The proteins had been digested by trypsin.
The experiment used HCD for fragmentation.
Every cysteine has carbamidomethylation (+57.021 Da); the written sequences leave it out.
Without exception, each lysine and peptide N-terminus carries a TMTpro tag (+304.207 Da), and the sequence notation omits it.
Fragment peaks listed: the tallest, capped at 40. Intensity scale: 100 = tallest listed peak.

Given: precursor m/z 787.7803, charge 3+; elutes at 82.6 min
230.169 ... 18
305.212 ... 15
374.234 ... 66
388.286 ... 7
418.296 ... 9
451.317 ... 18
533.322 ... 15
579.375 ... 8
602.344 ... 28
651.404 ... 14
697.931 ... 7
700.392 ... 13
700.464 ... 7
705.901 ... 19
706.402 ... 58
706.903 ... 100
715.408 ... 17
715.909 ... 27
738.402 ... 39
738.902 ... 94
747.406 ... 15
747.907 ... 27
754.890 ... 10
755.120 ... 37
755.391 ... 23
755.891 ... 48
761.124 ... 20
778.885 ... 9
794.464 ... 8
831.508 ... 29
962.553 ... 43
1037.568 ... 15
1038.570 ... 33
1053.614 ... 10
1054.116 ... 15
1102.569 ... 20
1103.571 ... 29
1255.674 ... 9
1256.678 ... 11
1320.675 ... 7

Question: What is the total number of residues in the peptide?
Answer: It contains 13 residues.

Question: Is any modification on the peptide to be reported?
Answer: Yes: phosphorylation on S3.

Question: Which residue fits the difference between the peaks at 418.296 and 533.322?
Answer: The observed gap, 115.026, agrees with the residue mass of aspartate (D), 115.027.

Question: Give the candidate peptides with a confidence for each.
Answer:
* IDS[Phospho]PGLKPASQQK	0.99

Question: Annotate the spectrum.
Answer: 962.553: y6; 755.120: prec-H3PO4^3; 831.508: y10^2; 602.344: b3-H3PO4; 451.317: y1; 533.322: b2; 305.212: intact tag; 651.404: b7-H3PO4^2; 700.392: b7^2; 418.296: b1; 579.375: y2; 794.464: y4; 697.931: y7^2; 700.464: int PGLK

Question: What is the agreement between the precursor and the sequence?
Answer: The calculated m/z is 787.7835, so the error is -4.1 ppm.

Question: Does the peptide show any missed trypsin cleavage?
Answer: Missed cleavages: none.

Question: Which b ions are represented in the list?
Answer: b1, b2 and b7.

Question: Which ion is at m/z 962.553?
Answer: m/z 962.553 is labelled y6, which refers to the last 6 residues (PASQQK), charge 1+.